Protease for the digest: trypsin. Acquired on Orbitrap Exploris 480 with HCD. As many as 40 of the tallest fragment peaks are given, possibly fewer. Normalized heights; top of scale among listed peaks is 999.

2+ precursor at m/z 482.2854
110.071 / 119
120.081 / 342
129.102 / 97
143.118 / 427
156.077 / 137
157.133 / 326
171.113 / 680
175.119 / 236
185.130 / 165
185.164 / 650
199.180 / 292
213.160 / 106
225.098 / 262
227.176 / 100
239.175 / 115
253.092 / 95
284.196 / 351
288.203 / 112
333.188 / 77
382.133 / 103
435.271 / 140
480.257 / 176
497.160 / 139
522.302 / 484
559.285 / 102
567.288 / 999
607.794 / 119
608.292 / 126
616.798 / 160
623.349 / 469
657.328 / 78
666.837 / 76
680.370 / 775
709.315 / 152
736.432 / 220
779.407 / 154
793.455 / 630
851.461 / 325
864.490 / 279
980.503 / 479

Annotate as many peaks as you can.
{"175.119": "y1 +R", "333.188": "y3 +GT", "480.257": "y4 +F", "567.288": "y5 +S", "680.370": "y6 +L", "793.455": "y7 +L", "864.490": "y8 +A", "171.113": "b2 +VA", "284.196": "b3 +L", "143.118": "a2", "199.180": "int. LL-CO", "227.176": "int. LL", "120.081": "immonium F"}

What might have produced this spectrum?
  VALLSFGTR 0.99

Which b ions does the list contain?
b2 and b3.

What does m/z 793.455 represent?
m/z 793.455 is identified as y7, representing the last 7 residues (LLSFGTR), charge 1+.

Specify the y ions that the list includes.
y1, y3, y4, y5, y6, y7 and y8.